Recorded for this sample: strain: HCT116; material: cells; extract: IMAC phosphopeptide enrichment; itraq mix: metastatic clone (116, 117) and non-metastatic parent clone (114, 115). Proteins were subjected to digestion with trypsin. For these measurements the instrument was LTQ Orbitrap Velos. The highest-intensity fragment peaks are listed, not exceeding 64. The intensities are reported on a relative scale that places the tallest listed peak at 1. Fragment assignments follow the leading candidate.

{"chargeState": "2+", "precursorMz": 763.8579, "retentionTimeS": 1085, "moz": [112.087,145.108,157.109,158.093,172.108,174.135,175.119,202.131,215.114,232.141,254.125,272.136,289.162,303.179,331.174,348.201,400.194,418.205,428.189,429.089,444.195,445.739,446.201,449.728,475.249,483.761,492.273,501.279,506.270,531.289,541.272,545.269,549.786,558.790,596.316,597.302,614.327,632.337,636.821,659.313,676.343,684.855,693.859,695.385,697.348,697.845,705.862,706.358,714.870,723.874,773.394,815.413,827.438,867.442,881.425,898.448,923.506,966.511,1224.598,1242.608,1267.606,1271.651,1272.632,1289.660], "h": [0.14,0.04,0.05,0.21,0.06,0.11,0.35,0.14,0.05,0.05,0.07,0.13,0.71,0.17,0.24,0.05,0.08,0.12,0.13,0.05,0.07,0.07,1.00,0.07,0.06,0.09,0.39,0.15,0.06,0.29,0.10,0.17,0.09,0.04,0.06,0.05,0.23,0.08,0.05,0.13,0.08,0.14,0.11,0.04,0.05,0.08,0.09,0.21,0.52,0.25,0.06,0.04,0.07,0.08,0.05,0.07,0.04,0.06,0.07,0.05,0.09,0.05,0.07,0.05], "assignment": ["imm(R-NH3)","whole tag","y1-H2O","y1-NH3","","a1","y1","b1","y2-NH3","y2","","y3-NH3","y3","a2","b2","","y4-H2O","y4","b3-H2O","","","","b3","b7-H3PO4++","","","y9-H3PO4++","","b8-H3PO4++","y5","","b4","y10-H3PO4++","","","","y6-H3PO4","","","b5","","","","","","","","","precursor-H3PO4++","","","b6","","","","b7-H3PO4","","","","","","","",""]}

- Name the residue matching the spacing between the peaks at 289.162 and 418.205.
  Gap: 129.043 | Match: glutamate (E) | Residue mass: 129.043

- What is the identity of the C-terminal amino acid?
  The residue is arginine (R).

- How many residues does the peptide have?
  12 residues in total.

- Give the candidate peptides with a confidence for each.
    (itraq4)-GEDVNRT(ph)LEGGR, probability 0.99